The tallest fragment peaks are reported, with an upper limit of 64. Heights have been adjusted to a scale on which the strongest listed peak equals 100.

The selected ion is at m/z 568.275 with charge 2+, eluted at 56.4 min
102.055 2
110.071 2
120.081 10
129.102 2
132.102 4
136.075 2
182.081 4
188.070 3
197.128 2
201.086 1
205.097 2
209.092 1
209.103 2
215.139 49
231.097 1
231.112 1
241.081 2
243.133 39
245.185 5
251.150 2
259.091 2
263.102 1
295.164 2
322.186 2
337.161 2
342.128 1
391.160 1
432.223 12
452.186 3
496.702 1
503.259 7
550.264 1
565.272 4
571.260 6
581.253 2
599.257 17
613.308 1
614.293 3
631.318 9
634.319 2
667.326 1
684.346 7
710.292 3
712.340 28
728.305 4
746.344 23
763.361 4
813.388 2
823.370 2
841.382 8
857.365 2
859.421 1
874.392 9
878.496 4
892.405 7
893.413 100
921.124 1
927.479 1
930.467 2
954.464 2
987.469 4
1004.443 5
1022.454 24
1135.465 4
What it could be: {"LEFDQAHLY": "99%"}
Modifications: none
Chemical formula: C53H74N12O16
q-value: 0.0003
Measured neutral mass: 1134.535 Da
Residues whose order the peaks leave open: none
Assigned peaks: {"immonium E": 102.055, "immonium H": 110.071, "immonium F": 120.081, "immonium Y": 136.075, "y(1)+": 182.081, "int(AH)": 209.103, "a(2)+": 215.139, "b(2)+": 243.133, "int(HL)": 251.150, "int(FD)": 263.102, "y(2)+": 295.164, "int(AHL)": 322.186, "int(QAH)": 337.161, "int(FDQ)": 391.160, "y(3)+": 432.223, "int(DQAH)": 452.186, "y(4)+": 503.259, "y(5)-NH3+": 614.293, "y(5)+": 631.318, "y(6)+": 746.344, "a(7)+": 813.388, "b(7)-H2O+": 823.370, "b(7)+": 841.382, "y(7)+": 893.413, "b(8)+": 954.464, "y(8)-H2O+": 1004.443, "y(8)+": 1022.454}

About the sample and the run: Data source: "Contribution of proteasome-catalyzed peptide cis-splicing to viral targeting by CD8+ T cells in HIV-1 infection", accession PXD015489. organism=Homo sapiens. Sample conditions: strain: C8166; material: T cell line cells; treatment: HIV-1 IIIB infection; extract: HLA class I-bound peptides (W6/32 immunoprecipitation). Measurement was carried out with no protease digestion. The instrument used was Orbitrap Fusion Lumos.